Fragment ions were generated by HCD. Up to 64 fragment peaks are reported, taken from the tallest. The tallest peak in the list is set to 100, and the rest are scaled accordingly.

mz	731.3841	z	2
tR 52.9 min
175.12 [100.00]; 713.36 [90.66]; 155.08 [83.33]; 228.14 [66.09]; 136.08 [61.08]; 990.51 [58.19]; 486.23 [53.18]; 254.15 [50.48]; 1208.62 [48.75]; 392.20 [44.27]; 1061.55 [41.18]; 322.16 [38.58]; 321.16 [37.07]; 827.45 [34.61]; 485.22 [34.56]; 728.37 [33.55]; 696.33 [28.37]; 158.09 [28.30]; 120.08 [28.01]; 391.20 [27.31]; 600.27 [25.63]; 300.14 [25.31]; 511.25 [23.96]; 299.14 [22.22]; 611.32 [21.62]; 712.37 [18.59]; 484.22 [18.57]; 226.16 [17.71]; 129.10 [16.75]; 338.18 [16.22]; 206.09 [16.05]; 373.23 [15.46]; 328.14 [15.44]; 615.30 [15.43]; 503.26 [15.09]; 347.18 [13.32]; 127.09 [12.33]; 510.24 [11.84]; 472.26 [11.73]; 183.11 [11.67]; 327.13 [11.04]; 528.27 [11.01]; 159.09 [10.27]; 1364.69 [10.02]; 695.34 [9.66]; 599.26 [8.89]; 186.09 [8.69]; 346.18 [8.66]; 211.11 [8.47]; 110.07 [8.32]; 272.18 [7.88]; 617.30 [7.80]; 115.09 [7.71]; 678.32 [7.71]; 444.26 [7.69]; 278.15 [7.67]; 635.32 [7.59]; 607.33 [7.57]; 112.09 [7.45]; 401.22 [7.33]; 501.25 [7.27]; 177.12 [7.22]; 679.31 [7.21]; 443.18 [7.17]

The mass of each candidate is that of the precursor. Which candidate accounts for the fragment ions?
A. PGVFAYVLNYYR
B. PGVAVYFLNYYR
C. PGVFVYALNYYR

Which one? A, PGVFAYVLNYYR. Ion types: b and y; matched: 15 for A, 9 for B and 11 for C.

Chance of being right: 99%
Fragment assignments: 175.12 (y1), 155.08 (b2), 228.14 (int LN), 136.08 (imm. Y), 990.51 (y7), 254.15 (b3), 1208.62 (y9), 1061.55 (y8), 321.16 (y2-NH3), 827.45 (y6), 728.37 (y5), 158.09 (y1-NH3), 120.08 (imm. F), 391.20 (int LNY), 299.14 (int YY-CO), 484.22 (y3-NH3), 226.16 (a3), 338.18 (y2), 373.23 (a4), 615.30 (y4), 127.09 (a2), 472.26 (b5), 327.13 (int YY), 1364.69 (y11), 444.26 (a5), 635.32 (b6), 607.33 (a6), 112.09 (imm. R-NH3), 401.22 (b4), 501.25 (y3)